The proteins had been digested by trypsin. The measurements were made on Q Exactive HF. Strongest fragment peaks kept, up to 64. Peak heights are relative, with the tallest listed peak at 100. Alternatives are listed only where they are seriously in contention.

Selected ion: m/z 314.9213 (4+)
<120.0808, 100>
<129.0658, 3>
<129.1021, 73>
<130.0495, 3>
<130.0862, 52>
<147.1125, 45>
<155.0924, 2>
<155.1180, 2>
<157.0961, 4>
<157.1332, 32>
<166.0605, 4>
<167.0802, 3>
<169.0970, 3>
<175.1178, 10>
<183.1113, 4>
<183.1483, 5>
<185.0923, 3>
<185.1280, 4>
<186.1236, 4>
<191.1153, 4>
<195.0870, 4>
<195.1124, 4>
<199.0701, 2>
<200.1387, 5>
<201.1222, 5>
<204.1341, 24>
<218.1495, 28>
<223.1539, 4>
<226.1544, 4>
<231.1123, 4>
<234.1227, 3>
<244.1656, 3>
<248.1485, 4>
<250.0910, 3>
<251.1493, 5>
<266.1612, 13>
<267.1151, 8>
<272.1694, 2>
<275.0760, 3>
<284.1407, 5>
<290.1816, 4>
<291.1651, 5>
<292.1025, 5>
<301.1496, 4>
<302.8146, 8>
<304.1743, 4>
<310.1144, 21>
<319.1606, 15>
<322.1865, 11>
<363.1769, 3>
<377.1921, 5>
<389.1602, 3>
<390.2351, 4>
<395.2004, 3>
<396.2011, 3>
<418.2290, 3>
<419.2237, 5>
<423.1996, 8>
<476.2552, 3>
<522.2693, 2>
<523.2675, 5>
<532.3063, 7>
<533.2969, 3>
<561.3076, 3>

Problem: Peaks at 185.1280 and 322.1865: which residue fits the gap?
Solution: For a gap of 137.0585, the match is histidine (H), with residue mass 137.0589.

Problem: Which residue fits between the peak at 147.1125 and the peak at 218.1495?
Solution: Observed difference: 71.0370. Matching residue: alanine (A). Residue mass: 71.0371.

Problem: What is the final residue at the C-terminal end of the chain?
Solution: Lysine [K].

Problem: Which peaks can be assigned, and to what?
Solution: y(1) (147.1125), y(2) (218.1495), y(3)²⁺ (183.1113), b(2) (185.1280), b(3) (322.1865), y(1)-H2O (129.1021), y(1)-NH3 (130.0862), y(2)-H2O (200.1387), y(2)-NH3 (201.1222), b(3)-H2O (304.1743), a(2) (157.1332), internal PS-CO (157.0961), internal PS-H2O (167.0802), internal PS (185.0923), internal IH-CO (223.1539), internal KP (226.1544), internal IH (251.1493), internal HK (266.1612), immonium F (120.0808)

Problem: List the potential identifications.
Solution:
1) AIHKPSEEFAK (confidence 99%)

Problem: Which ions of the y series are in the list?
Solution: y1, y2 and y3.

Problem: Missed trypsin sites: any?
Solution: No, none.

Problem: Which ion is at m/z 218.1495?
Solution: m/z: 218.1495 | Ion: y(2) | Description: the last 2 residues (AK), charge 1+